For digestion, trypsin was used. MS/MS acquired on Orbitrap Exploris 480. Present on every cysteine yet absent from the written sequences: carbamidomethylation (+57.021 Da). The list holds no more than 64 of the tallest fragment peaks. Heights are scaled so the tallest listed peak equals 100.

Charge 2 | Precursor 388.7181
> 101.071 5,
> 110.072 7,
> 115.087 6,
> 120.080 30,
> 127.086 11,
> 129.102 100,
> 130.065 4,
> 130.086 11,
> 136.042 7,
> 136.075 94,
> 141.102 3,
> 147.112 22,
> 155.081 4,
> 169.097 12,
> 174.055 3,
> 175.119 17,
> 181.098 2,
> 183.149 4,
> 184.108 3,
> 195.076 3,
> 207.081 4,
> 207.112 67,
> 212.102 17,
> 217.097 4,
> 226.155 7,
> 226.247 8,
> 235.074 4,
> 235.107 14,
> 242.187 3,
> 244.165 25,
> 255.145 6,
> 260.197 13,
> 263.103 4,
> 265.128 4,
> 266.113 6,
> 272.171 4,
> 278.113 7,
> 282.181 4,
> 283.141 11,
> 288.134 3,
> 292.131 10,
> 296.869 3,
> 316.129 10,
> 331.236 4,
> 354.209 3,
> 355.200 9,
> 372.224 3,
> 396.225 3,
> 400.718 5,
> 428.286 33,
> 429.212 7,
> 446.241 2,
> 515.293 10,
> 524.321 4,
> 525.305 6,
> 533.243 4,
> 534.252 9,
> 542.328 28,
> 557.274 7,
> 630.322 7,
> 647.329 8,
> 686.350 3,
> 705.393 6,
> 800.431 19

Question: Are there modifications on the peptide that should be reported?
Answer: None to report.

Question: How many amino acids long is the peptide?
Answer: 7 residues in total.

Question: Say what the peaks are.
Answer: 129.10 (y1-H2O), 130.09 (y1-NH3), 136.08 (Imm-Y), 141.10 (int. PA-CO), 147.11 (y1), 169.10 (int. PA), 184.11 (int. NP-CO), 207.11 (a2), 212.10 (int. NP), 217.10 (b2-H2O), 235.11 (b2), 242.19 (y2-H2O), 260.20 (y2), 278.11 (int. YN), 282.18 (int. PAL), 283.14 (int. NPA), 331.24 (y3), 396.23 (int. NPAL), 428.29 (y4), 525.31 (y5-NH3), 542.33 (y5), 630.32 (b6), 705.39 (y6)

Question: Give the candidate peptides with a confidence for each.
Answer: AYNPALK [0.99]

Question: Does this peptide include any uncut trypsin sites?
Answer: None present.

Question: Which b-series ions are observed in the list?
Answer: b2 and b6.

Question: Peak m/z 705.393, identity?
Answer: Ion: y6. m/z: 705.393. Corresponds to the last 6 residues (YNPALK), charge 1+.